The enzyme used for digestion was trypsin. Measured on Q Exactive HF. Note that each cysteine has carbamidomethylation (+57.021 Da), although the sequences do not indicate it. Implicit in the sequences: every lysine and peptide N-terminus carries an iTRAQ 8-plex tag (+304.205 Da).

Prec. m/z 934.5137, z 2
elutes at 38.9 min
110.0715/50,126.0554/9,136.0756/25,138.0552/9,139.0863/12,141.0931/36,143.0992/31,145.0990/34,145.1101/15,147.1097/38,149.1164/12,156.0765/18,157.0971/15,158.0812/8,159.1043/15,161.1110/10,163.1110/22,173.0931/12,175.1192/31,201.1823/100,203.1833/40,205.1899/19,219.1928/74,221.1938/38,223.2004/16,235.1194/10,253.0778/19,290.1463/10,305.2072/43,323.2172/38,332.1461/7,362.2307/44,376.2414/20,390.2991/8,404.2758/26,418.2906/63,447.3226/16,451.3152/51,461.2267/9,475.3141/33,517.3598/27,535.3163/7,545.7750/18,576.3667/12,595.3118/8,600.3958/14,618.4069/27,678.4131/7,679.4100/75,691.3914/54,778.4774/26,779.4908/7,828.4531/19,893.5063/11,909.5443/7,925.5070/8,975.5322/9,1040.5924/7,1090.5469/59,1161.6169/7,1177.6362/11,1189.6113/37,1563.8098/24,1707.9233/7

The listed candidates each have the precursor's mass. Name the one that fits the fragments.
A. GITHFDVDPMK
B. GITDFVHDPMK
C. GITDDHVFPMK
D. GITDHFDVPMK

Choose D, GITDHFDVPMK. Matching b and y ions: 9 for A, 9 for B, 9 for C and 15 for D.

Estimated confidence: confident
Assigned peaks:
110.07: imm H
362.23: b1
447.32: a2
451.32: y1
475.31: b2
545.78: b7++
576.37: b3
595.31: b8++
679.41: y3
691.39: b4
778.48: y4
828.45: b5
893.51: y5
925.51: precursor-H2O++
975.53: b6
1090.55: b7
1161.62: a8
1177.64: y7
1189.61: b8